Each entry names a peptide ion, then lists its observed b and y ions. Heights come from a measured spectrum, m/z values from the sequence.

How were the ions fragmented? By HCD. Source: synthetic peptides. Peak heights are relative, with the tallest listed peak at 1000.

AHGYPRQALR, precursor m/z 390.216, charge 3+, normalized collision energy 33
1) 175.119 (415) y1
2) 209.103 (217) b2
3) 266.125 (25) b3
4) 288.203 (35) y2
5) 359.240 (42) y3
6) 370.730 (77) y6^2
7) 452.262 (87) y7^2
8) 480.772 (1000) y8^2
9) 487.299 (68) y4
10) 549.302 (54) y9^2

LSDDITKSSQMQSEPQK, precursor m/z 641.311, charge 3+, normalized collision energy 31
1) 147.113 (356) y1
2) 201.123 (543) b2
3) 372.224 (790) y3
4) 431.177 (352) b4
5) 501.267 (79) y4
6) 588.299 (360) y5
7) 639.311 (175) y11^2
8) 689.835 (590) y12^2
9) 711.332 (103) b13^2
10) 716.357 (262) y6
11) 746.377 (212) y13^2
12) 803.891 (240) y14^2
13) 847.398 (250) y7
14) 861.404 (727) y15^2
15) 904.920 (1000) y16^2
16) 1062.488 (164) y9
17) 1149.521 (258) y10

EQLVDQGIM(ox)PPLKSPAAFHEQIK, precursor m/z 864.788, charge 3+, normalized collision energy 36
1) 147.113 (71) y1
2) 258.108 (1000) b2
3) 260.197 (84) y2
4) 371.193 (246) b3
5) 388.255 (99) y3
6) 517.298 (162) y4
7) 564.296 (21) y10^2
8) 654.357 (169) y5
9) 733.412 (67) y13^2
10) 781.938 (473) y14^2
11) 801.425 (114) y6
12) 855.456 (67) y15^2
13) 872.462 (75) y7
14) 940.509 (48) y17^2
15) 943.500 (43) y8
16) 1040.552 (310) y9
17) 1111.586 (31) y20^2
18) 1127.584 (240) y10
19) 1255.679 (105) y11
20) 1368.763 (47) y12
21) 1465.816 (146) y13
22) 1562.869 (323) y14

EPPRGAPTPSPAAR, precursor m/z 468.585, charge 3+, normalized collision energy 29
1) 175.119 (68) y1
2) 207.627 (136) y4^2
3) 227.103 (17) b2
4) 246.156 (17) y2
5) 251.143 (4) y5^2
6) 299.669 (264) y6^2
7) 317.193 (51) y3
8) 353.188 (18) b7^2
9) 403.711 (4) b8^2
10) 414.246 (745) y4
11) 501.278 (307) y5
12) 537.278 (5) b5
13) 589.325 (128) y12^2
14) 598.331 (1000) y6
15) 608.315 (44) b6
16) 637.852 (17) y13^2
17) 699.378 (42) y7
18) 705.368 (5) b7
19) 796.431 (46) y8
20) 806.416 (68) b8